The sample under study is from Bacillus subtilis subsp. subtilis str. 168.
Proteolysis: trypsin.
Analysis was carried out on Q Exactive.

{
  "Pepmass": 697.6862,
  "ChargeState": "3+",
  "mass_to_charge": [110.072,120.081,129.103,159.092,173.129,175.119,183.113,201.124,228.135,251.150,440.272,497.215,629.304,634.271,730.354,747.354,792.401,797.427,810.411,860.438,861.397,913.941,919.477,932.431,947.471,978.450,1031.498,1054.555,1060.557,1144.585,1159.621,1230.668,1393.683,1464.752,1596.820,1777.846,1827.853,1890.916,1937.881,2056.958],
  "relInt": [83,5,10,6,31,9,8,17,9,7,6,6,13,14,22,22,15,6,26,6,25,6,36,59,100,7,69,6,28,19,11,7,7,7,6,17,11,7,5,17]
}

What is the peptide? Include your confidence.
SIIHNSSAHIVAMTGSYFR
Confidence in the match: 99%

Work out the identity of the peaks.
110.072 [Imm-H] | 120.081 [Imm-F] | 173.129 [a2] | 175.119 [y1] | 183.113 [b2-H2O] | 201.124 [b2] | 251.150 [internal IH] | 629.304 [y5] | 730.354 [y6] | 792.401 [b8-H2O] | 810.411 [b8] | 861.397 [y7] | 919.477 [a9] | 932.431 [y8] | 947.471 [b9] | 1031.498 [y9] | 1060.557 [b10] | 1144.585 [y10] | 1159.621 [b11] | 1230.668 [b12] | 1777.846 [y16] | 1890.916 [y17]